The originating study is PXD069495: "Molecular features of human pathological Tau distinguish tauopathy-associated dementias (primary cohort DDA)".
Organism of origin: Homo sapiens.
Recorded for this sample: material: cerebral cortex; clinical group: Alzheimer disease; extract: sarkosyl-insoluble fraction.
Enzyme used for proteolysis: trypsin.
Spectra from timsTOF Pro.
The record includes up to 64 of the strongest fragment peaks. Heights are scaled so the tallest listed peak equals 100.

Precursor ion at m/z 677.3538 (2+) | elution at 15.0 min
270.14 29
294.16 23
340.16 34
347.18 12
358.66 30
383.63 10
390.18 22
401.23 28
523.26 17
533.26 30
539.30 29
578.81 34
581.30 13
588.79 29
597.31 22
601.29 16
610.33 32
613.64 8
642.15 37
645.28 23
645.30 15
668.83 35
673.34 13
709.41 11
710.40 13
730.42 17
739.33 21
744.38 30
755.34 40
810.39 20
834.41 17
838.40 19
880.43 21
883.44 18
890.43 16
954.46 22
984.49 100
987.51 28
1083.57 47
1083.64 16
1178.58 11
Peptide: AAQVTC(pam)VAASPHK - 99%
Precursor error: +4.4 ppm; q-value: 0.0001; Organism: Homo sapiens; Observed mass: 1352.693 Da; Order not fixed by the main ion series: A1-Q3, A9-K13
Identified fragments: {"539.30": "y5", "610.33": "y6", "709.41": "y7", "883.44": "y8", "984.49": "y9", "1083.57": "y10", "645.30": "b6", "744.38": "b7", "597.31": "y11-H2O²⁺", "668.83": "prec-NH3²⁺"}